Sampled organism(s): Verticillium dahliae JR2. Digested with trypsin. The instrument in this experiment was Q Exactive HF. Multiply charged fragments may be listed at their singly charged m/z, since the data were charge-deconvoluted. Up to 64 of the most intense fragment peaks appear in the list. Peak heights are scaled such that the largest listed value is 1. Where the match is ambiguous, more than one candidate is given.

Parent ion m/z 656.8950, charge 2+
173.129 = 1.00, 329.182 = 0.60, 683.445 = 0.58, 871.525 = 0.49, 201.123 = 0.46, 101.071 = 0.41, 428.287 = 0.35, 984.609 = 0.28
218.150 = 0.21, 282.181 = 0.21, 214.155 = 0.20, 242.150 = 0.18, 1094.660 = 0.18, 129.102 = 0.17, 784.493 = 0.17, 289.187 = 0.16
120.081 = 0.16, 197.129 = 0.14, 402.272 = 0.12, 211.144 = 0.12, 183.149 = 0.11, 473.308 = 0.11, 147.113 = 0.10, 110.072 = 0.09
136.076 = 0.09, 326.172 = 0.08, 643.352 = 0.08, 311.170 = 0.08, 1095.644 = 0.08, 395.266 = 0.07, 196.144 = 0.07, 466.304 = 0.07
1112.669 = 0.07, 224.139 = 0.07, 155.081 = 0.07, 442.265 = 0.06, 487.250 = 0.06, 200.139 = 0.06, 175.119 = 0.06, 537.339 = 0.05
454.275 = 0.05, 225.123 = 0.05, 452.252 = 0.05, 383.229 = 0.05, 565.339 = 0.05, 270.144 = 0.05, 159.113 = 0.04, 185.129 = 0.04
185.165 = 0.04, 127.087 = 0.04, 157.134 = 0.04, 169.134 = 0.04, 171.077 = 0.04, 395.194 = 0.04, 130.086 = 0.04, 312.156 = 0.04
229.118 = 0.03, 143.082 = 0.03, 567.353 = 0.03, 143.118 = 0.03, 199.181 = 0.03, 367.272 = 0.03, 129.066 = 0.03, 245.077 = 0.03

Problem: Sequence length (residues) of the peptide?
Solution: Number of residues: 13.

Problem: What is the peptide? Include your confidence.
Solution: SIQLSTPLALAAK
Match confidence: almost certain
Could also be: -

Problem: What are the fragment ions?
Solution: 147.113 y1, 218.150 y2, 289.187 y3, 402.272 y4, 473.308 y5, 683.445 y7, 784.493 y8, 871.525 y9, 984.609 y10, 1112.669 y11, 201.123 b2, 329.182 b3, 442.265 b4, 1095.644 b11, 129.102 y1-18, 130.086 y1-17, 200.139 y2-18, 1094.660 y11-18, 311.170 b3-18, 312.156 b3-17, 173.129 a2, 143.082 internal-AA, 157.134 internal-LA-28, 183.149 internal-PL-28, 185.129 internal-LA, 211.144 internal-PL, 214.155 internal-IQ-28, 242.150 internal-IQ, 282.181 internal-PLA, 383.229 internal-TPLA, 395.266 internal-PLAL, 466.304 internal-PLALA, 537.339 internal-PLALAA, 101.071 imm(Q)

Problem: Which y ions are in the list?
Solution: y1, y2, y3, y4, y5, y7, y8, y9, y10 and y11.